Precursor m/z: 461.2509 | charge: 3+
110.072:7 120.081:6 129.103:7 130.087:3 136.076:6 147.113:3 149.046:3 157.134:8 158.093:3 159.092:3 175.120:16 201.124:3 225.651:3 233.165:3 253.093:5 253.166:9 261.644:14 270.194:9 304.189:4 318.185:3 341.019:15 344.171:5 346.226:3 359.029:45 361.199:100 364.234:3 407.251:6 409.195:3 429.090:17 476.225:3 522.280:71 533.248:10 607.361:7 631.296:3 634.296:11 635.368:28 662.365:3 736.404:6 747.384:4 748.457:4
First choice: IRHDILTGN[+0.9840]WR
Estimated probability: 0.99
Mods: deamidation on N9
Formula: C61H96N20O17
Calculated monoisotopic mass: 1380.7262 Da
Explained intensity: 66%
Protein's organism: Homo sapiens
Observed mass: 1380.731 Da
What each peak is: y1 175.120, y2 361.199, y3 476.225, y4 533.248, y5 634.296, y6 747.384, b2 270.194, b3 407.251, b4 522.280, b4++ 261.644, b5 635.368, b5++ 318.185, y1-NH3 158.093, y2-NH3 344.171, b2-NH3 253.166, internal HD 253.093, internal RHD 409.195, Imm-H 110.072, Imm-W 159.092

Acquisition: The sample originates from Homo sapiens. Protease used: trypsin. Precursor fragmentation: HCD.